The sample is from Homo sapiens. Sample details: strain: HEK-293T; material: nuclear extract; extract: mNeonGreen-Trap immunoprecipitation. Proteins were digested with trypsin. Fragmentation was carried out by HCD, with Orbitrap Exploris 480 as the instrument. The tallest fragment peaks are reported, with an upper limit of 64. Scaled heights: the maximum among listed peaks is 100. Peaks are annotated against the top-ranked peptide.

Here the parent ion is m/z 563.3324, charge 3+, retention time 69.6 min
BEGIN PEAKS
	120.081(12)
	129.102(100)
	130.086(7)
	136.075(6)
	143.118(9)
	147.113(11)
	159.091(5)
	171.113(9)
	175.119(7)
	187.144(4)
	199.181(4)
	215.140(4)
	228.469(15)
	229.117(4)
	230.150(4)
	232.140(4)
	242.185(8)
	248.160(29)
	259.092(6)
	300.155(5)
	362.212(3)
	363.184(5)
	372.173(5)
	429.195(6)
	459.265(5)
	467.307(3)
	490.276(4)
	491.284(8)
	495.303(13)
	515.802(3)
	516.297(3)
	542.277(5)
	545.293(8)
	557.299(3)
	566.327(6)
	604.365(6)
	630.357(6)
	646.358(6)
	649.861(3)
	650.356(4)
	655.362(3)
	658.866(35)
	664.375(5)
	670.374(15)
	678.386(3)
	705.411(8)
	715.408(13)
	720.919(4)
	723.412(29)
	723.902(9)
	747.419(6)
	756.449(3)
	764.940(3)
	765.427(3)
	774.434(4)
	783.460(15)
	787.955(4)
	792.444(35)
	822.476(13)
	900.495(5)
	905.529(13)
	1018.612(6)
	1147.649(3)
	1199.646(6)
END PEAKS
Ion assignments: y_1 (147.11), y_2 (248.16), y_3 (363.18), y_4 (491.28), y_5 (604.37), y_6 (705.41), y_7 (792.44), y_8 (905.53), y_9 (1018.61), y_10 (1147.65), y_13²⁺ (723.90), y_14²⁺ (787.96), b_2 (242.19), b_6 (670.37), b_7 (783.46), b_13²⁺ (720.92), y_1-H2O (129.10), y_1-NH3 (130.09), y_2-H2O (230.15), y_7-H2O (774.43), internal GLE (300.16), internal LEE (372.17), internal GLEE (429.20)
Best candidate: LKGLEELISTLKDTK (prob. 99%)
Molecular formula: C75H134N18O25 | Mass error: -0.8 ppm | Share of listed intensity explained: 52% | Backbone bonds with an ion: 12 of 14 | Source protein: Centrosomal protein of 290 kDa (CEP290, O15078) | Taxon: Homo sapiens | Precursor neutral mass: 1686.975 Da | Residues the ladder does not order: G3-E5